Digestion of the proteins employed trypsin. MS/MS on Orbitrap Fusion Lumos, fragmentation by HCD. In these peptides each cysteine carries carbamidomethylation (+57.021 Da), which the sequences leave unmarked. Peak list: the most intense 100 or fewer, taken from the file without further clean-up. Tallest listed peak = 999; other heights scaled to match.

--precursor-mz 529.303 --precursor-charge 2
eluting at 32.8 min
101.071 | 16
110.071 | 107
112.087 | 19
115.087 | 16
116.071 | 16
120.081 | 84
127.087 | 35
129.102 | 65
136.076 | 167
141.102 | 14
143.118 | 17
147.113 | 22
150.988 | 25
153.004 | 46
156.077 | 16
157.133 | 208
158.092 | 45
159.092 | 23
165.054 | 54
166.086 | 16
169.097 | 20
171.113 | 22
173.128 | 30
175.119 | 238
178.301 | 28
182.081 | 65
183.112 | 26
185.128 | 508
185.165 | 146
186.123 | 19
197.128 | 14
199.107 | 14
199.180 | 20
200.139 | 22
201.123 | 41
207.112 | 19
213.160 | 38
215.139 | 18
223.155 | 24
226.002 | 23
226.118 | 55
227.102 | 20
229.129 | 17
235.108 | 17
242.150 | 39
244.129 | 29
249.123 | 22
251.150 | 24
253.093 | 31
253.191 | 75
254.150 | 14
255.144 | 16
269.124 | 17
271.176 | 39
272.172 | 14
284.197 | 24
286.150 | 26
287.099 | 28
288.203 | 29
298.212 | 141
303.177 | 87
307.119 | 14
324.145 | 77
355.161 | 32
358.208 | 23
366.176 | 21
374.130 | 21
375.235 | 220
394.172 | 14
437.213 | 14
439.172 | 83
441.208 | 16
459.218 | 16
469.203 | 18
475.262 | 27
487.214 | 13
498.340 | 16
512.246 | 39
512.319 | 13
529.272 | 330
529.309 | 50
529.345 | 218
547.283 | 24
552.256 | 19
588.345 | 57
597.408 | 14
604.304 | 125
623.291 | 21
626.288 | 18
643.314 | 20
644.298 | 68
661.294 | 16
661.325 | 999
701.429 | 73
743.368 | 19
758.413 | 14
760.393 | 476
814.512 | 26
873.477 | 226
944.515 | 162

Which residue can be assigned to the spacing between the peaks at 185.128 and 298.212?
Between the peaks lies a gap of 113.084, matching leucine or isoleucine (L/I), for which the residue mass is 113.084.

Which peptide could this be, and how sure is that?
IALVGGGDSLR
Confidence: 99%

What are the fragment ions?
112.09 immonium R-NH3, 157.13 a2, 158.09 y1-NH3, 173.13 int. SL-CO, 175.12 y1, 183.11 int. SL-H2O, 185.13 b2, 185.17 int. LV-CO, 201.12 int. SL, 213.16 int. LV, 271.18 y2-NH3, 284.20 int. ALV, 287.10 int. GGGD, 288.20 y2, 298.21 b3, 358.21 y3-NH3, 375.24 y3, 547.28 y5, 604.30 y6, 643.31 y7-H2O, 644.30 y7-NH3, 661.33 y7, 743.37 y8-NH3, 760.39 y8, 873.48 y9, 944.52 y10

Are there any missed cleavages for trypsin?
There are none.